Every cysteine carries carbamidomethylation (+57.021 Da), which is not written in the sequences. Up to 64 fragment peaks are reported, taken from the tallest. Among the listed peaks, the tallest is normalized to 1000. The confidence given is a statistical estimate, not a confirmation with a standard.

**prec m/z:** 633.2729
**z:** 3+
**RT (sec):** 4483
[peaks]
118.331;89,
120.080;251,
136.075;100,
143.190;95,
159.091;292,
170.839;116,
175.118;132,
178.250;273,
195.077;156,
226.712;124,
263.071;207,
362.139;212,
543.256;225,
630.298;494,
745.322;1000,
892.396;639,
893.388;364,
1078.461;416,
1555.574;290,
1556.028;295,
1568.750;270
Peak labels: 175.118 is y1, 543.256 is y5, 630.298 is y6, 745.322 is y7, 892.396 is y8, 1078.461 is y9, 263.071 is internal M[+15.9949]D, 362.139 is internal M[+15.9949]DV, 120.080 is Imm-F, 159.091 is Imm-W
Proposed sequence: ETDIM[+15.9949]DVWFDSGSSHR - 0.90
PTMs: oxidation on M5 | Molecular formula: C80H116N22O30S | Explained intensity: 64% | Backbone bonds with an ion: 6 of 15 | Order not fixed by the main ion series: E1-V7, G12-H15

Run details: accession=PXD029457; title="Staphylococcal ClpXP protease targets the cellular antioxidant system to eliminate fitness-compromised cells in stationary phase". The specimen is from Staphylococcus aureus. The digest was prepared with trypsin. Spectra from Orbitrap Fusion Lumos.